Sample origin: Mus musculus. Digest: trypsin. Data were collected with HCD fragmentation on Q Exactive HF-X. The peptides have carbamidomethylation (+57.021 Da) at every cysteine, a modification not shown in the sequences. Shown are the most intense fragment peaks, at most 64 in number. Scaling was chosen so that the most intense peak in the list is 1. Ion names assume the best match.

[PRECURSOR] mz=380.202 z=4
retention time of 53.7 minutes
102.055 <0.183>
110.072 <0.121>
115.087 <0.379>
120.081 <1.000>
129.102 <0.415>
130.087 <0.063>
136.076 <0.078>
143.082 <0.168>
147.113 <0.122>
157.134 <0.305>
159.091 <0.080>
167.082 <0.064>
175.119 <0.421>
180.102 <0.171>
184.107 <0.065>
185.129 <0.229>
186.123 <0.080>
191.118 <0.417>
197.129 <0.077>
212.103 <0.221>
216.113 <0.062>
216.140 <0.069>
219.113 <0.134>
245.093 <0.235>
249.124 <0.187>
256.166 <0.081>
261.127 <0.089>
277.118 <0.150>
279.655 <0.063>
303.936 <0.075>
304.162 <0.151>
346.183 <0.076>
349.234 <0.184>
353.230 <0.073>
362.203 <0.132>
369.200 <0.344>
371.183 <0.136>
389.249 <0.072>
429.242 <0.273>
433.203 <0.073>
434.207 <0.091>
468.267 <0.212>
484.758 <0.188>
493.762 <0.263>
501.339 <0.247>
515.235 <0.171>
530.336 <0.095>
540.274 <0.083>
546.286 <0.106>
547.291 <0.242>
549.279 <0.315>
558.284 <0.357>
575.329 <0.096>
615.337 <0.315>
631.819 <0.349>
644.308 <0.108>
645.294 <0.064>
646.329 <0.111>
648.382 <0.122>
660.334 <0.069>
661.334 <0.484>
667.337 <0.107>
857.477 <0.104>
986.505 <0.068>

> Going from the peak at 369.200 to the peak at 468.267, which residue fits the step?
Difference 99.067, in line with valine (V) (residue mass 99.068).

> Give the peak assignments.
102.055 = E immonium | 110.072 = H immonium | 115.087 = int(AA-CO) | 120.081 = F immonium | 143.082 = int(AA) | 157.134 = a2 | 175.119 = y1 | 185.129 = b2 | 186.123 = int(GK) | 191.118 = int(AF-CO) | 219.113 = int(AF) | 249.124 = int(FE-CO) | 256.166 = b3 | 277.118 = int(FE) | 369.200 = y3 | 429.242 = y8 2+ | 468.267 = y4 | 484.758 = y9-H2O 2+ | 493.762 = y9 2+ | 549.279 = y10-H2O 2+ | 558.284 = y10 2+ | 615.337 = y5 | 631.819 = y11 2+ | 667.337 = y12 2+ | 857.477 = y8

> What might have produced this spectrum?
#1 IAAFEEGGKFVGHR - confident